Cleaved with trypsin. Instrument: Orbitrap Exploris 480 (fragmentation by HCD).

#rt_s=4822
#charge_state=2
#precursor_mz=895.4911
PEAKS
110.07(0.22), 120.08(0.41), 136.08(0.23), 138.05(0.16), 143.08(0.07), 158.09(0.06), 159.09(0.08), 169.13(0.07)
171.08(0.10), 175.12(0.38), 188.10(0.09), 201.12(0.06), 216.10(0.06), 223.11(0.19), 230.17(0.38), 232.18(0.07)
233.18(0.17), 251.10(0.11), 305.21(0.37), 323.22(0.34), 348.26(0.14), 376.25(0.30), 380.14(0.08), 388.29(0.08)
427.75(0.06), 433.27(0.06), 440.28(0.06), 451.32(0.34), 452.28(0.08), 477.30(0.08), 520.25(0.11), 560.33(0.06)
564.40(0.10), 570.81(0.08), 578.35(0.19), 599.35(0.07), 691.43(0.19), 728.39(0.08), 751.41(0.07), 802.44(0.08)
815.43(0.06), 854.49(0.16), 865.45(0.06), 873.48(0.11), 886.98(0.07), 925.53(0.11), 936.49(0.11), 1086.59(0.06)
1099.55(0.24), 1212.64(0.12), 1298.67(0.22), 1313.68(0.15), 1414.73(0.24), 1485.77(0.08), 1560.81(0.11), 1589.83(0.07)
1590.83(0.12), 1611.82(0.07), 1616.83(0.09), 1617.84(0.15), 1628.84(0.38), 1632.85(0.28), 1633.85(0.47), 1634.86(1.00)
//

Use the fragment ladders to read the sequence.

The precursor's neutral mass is 1788.968 Da, given m/z 895.4911 and charge 2+.

In the y series, reading runs from the C-terminus and begins at water plus a proton (19.018):
y1 175.12: +156.10 = R
y? 751.41: +576.29 = a gap, left open
y? 865.45: +114.04 = N
y? 936.49: +71.04 = A
y? 1099.55: +163.06 = Y
y? 1212.64: +113.09 = L/I
y? 1313.68: +101.04 = T
y? 1414.73: +101.05 = T
Final y -> MH+: 375.24 = A with the terminal +304.21

The b series is read from the N-terminus and starts from a proton (1.007):
b1 376.25: +375.24 = A with the terminal +304.21
b2 477.30: +101.05 = T
b3 578.35: +101.05 = T
b4 691.43: +113.08 = L/I
b5 854.49: +163.06 = Y
b6 925.53: +71.04 = A

Sequence with mass gaps: (+304.21)-ATTLYAN[gap 576.29]R. Read L as L or I.

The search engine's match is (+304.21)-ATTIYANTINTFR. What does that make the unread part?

576.29 Da is TINTF, whose residues add up to 576.291.
The whole peptide comes to 1788.969 Da, against 1788.968 measured.

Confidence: 99%
Assignments:
ion	m/z
imm F	120.08
y1	175.12
intact tag	305.21
b1	376.25
y12	1414.73
y9	1099.55
imm Y	136.08
b3	578.35
b4	691.43
b5	854.49
y11	1313.68
a1	348.26
y10	1212.64
b6	925.53
y4-NH3	520.25
y8	936.49
b2	477.30
y6	751.41
p-NH3^2+	886.98
b3-H2O	560.33
y7	865.45
y1-NH3	158.09